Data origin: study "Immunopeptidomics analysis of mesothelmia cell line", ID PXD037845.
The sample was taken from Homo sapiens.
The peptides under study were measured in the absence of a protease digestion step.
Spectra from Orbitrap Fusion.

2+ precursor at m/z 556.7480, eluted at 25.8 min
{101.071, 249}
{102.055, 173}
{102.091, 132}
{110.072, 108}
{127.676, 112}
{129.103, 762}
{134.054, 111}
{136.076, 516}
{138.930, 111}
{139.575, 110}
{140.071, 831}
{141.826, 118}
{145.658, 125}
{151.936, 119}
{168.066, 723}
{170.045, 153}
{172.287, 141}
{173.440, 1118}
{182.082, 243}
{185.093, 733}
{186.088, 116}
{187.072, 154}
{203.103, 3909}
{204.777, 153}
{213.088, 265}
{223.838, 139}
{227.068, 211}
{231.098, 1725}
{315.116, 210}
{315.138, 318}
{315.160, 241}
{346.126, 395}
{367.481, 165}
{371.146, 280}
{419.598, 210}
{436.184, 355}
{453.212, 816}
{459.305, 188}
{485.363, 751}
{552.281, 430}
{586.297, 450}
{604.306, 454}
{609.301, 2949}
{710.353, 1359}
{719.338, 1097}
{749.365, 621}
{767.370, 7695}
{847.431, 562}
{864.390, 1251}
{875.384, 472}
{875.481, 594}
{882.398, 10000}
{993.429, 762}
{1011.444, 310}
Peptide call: TEDGTGVRDY (confidence 0.99)
Precursor mass error: +2.9 ppm; Explained intensity: 73%; Bonds covered: 8 of 9; From protein: UDP-glucose 4-epimerase (GALE, Q14376); Position in protein: 232-241; Species: Homo sapiens; Residues whose order the peaks leave open: R8-D9
Fragment ions: y1 182.082, y3 453.212, y4 552.281, y5 609.301, y6 710.353, y7 767.370, y8 882.398, y9 1011.444, b2 231.098, b3 346.126, y3-NH3 436.184, y7-H2O 749.365, y8-H2O 864.390, y9-H2O 993.429, b2-H2O 213.088, a2 203.103, imm E 102.055, imm Y 136.076